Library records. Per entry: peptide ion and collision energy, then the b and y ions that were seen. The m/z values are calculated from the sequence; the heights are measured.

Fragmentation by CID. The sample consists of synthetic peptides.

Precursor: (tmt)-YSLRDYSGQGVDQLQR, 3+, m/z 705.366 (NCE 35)
303.18 10 y2
375.23 30 b4^2
393.23 20 b1
416.26 20 y3
432.74 90 b5^2
480.27 30 b2
500.76 20 y9^2
514.27 20 b6^2
544.32 400 y4
557.79 30 b7^2
586.30 50 b8^2
593.35 30 b3
625.81 10 y11^2
650.33 90 b9^2
659.35 80 y5
678.84 110 b10^2
728.38 90 b11^2
749.45 10 b4
758.42 20 y6
761.37 10 y13^2
785.89 999 b12^2
815.44 100 y7
817.92 20 y14^2
849.92 230 b13^2
861.43 70 y15^2
864.48 40 b5
906.46 110 b14^2
943.50 60 y8
970.49 150 b15^2
1000.52 40 y9
1087.55 20 y10
1250.61 40 y11
1365.64 10 y12

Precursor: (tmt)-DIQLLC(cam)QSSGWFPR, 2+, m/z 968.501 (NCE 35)
272.17 20 y2
345.20 539 b1
419.24 110 y3
458.28 350 b2
586.34 999 b3
605.32 60 y4
662.34 150 y5
675.83 10 y11^2
699.42 829 b4
749.37 190 y6
796.41 10 y13^2
812.51 749 b5
836.40 300 y7
972.54 90 b6
1100.60 190 b7
1124.49 859 y9
1187.63 100 b8
1237.58 699 y10
1274.66 50 b9
1331.68 140 b10
1350.66 410 y11
1478.72 310 y12
1517.76 150 b11
1591.80 250 y13
1664.83 130 b12
1761.88 50 b13

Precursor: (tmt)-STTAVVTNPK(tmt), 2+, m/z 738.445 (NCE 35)
317.20 60 b1
376.28 230 y1
418.25 70 b2
473.33 999 y2
519.30 170 b3
580.35 20 y9^2
587.37 220 y3
590.33 400 b4
688.42 529 y4
689.40 819 b5
787.49 460 y5
788.47 679 b6
886.56 220 y6
889.52 230 b7
957.59 160 y7
1003.56 360 b8
1058.64 120 y8
1100.61 50 b9
1159.69 100 y9

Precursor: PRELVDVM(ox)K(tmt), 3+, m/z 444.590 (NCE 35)
248.65 100 b4^2
254.16 40 b2
262.16 559 y2^2
298.18 30 b5^2
311.69 939 y3^2
355.70 519 b6^2
369.21 360 y4^2
376.28 899 y1
383.20 30 b3
405.23 589 b7^2
418.74 80 y5^2
475.28 10 y6^2
478.75 440 b8^2
496.29 100 b4
523.31 999 y2
539.80 80 y7^2
595.36 360 b5
617.85 10 y8^2
622.38 70 y3
710.38 669 b6
737.41 30 y4
809.45 240 b7

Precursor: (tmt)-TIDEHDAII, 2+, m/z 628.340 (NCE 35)
413.22 10 b5^2
470.73 210 b6^2
506.25 999 b7^2
559.33 110 b3
562.79 769 b8^2
568.31 10 y5
688.37 20 b4
697.35 30 y6
825.43 20 b5
940.46 10 b6
1011.49 10 b7

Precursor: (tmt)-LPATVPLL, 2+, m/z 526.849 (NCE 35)
245.19 271 y2
342.24 83 y3
343.25 42 b1
440.31 21 b2
441.31 187 y4
511.34 21 b3
612.39 458 b4
613.39 146 y6
808.51 999 b6
921.60 208 b7